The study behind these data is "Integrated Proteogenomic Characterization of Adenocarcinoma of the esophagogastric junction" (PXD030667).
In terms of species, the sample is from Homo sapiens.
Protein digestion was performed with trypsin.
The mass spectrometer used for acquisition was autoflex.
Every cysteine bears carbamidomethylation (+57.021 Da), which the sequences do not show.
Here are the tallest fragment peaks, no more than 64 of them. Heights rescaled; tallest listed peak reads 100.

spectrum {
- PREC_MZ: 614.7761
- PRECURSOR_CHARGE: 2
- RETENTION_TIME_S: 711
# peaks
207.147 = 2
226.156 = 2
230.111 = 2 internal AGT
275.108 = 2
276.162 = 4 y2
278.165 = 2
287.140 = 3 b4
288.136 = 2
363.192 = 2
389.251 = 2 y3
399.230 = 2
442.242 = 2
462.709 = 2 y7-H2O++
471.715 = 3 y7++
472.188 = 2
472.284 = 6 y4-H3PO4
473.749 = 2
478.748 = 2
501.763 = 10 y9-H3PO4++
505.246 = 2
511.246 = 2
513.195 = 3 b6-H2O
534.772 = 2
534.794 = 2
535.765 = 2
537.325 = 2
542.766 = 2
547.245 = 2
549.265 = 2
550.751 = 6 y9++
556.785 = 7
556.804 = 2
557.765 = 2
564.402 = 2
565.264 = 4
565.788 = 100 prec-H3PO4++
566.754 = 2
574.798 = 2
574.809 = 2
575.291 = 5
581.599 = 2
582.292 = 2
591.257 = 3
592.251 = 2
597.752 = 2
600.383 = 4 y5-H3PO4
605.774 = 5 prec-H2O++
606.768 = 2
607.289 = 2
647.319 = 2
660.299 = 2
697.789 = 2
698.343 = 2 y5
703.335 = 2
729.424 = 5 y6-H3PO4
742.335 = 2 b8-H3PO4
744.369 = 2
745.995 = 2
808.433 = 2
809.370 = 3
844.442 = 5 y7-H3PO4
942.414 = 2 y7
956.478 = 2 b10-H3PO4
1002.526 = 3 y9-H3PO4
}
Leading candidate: GAGTDEKT(ph)LTR - 98%
PTMs: phosphorylation on T8; Monoisotopic mass: 1227.5496 Da; Error: -9.8 ppm; Matched intensity: 65%; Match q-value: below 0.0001; Source protein: Annexin A6 (ANXA6, P08133); Species: Homo sapiens; Precursor neutral mass: 1227.538 Da